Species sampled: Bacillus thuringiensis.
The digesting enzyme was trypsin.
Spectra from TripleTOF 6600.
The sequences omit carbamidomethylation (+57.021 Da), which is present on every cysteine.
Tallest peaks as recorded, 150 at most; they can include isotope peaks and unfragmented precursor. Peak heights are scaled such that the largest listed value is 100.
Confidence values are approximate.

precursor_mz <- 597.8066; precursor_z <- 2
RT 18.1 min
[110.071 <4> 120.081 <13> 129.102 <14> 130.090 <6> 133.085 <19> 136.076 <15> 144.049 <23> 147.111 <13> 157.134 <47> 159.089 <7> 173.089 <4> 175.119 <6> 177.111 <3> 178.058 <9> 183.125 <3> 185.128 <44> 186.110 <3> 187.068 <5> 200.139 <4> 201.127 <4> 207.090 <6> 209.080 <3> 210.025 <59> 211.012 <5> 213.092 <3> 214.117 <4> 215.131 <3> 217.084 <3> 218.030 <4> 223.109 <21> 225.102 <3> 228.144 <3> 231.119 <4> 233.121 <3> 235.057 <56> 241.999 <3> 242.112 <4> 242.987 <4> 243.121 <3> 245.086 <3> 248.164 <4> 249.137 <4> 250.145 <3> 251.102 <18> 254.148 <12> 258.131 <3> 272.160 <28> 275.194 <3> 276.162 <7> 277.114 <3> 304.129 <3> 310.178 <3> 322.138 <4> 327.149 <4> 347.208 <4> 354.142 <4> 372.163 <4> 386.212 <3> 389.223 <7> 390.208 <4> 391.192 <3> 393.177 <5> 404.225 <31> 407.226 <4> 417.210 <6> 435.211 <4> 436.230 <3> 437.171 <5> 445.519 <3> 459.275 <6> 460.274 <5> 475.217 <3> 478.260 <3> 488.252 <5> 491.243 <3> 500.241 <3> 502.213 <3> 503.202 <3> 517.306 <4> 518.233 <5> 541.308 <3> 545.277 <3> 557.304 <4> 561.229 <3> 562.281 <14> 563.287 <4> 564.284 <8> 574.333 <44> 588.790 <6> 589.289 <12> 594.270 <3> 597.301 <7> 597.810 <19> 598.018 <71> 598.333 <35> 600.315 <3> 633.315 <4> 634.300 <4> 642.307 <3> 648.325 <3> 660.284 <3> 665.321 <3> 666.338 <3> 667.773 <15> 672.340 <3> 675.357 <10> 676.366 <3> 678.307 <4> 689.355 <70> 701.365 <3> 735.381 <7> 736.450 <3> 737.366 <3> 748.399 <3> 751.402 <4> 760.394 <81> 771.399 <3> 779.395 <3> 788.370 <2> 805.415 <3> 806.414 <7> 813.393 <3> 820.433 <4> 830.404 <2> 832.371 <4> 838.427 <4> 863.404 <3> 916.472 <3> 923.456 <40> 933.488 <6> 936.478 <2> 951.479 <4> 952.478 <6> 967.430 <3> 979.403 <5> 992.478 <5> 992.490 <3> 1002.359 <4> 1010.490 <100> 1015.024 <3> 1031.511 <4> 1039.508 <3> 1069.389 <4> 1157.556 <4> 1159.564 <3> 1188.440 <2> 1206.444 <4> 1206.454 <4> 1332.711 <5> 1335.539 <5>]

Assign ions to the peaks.
175.119 is y1 +R | 276.162 is y2 +T | 347.208 is y3 +A | 404.225 is y4 +G | 517.306 is y5 +I | 574.333 is y6 +G | 689.355 is y7 +D | 760.394 is y8 +A | 923.456 is y9 +Y | 1010.490 is y10 +S | 185.128 is b2 +AL | 272.160 is b3 +S | 678.307 is b7 | 386.212 is y4-H2O | 557.304 is y6-NH3 | 992.478 is y10-H2O | 254.148 is b3-H2O | 417.210 is b4-H2O | 488.252 is b5-H2O | 830.404 is b9-H2O | 157.134 is a2 | 589.289 is precursor-NH3^2 | 597.810 is precursor^2 | 223.109 is int. SY-CO | 251.102 is int. SY | 304.129 is int. SYA-H2O | 322.138 is int. SYA | 136.076 is immonium Y

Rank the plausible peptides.
ALSYADGIGATR [0.99]

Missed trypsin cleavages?
No, none.

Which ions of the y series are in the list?
y1, y2, y3, y4, y5, y6, y7, y8, y9 and y10.